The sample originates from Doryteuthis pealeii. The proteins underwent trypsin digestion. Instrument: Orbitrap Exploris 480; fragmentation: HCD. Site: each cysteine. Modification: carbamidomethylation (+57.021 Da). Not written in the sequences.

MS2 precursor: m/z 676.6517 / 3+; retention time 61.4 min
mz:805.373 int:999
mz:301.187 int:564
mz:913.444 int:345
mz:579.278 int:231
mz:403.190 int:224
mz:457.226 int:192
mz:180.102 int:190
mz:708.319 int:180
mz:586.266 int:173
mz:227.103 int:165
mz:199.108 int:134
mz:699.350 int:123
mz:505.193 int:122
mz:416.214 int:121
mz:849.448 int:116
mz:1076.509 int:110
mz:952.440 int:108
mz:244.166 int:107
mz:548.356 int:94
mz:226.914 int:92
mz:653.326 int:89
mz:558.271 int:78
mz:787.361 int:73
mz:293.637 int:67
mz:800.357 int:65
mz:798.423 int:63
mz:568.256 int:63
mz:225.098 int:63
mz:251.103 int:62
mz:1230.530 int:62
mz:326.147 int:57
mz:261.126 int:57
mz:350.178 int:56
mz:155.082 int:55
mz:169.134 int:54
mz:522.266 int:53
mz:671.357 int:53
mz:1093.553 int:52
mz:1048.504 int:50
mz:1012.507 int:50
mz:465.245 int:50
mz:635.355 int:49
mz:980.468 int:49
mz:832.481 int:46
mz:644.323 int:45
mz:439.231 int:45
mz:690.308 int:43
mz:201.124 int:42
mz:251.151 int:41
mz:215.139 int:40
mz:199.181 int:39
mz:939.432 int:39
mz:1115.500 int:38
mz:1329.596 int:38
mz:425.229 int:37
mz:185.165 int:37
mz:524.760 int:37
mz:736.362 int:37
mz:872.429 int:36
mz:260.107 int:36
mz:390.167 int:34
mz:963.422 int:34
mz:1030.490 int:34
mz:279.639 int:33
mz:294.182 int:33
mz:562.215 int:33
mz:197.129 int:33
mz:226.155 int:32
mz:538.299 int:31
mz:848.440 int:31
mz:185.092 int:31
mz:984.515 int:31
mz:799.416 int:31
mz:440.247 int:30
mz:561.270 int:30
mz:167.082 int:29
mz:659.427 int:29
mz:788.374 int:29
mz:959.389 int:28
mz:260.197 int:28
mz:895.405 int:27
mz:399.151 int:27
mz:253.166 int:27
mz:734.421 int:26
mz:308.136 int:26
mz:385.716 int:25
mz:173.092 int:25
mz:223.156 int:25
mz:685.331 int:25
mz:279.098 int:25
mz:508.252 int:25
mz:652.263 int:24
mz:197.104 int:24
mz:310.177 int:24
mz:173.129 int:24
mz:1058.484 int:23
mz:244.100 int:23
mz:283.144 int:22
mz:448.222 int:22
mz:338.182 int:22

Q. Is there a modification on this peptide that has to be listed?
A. Modified: yes (oxidation on M2).

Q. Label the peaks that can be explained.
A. 155.082: internal GP; 197.104: internal SH-CO; 197.129: b2-CH4SO; 199.108: internal PE-CO; 223.156: internal HL-CO; 225.098: internal SH; 226.155: y2-H2O; 227.103: internal PE; 244.166: y2; 251.103: internal DY-CO; 251.151: internal HL; 261.126: b2; 279.098: internal DY; 293.637: b5²⁺; 301.187: y3; 308.136: internal TSH-H2O; 326.147: internal TSH; 338.182: internal SHL; 350.178: b6²⁺; 390.167: internal PEY; 403.190: y7²⁺; 416.214: y4; 439.231: internal TSHL; 448.222: b8-H2O²⁺; 457.226: b8²⁺; 465.245: internal HLVD; 505.193: internal PEYD; 522.266: b5-CH4SO; 558.271: a5; 561.270: y5-H2O; 562.215: internal PEYDG; 568.256: b5-H2O; 579.278: y5; 586.266: b5; 635.355: b6-CH4SO; 671.357: a6; 690.308: y6-H2O; 699.350: b6; 708.319: y6; 734.421: b7-CH4SO; 787.361: y7-H2O; 798.423: b7; 805.373: y7; 849.448: b8-CH4SO; 913.444: b8; 952.440: y8; 1012.507: b9-CH4SO; 1076.509: b9; 1115.500: y9; 1230.530: y10; 1329.596: y11

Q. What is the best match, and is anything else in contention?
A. IM[Oxidation]TSHLVDYFPEYDGPK [high, 99%]

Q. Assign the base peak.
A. m/z 805.373 is due to y7, that is, the last 7 residues (PEYDGPK), charge 1+.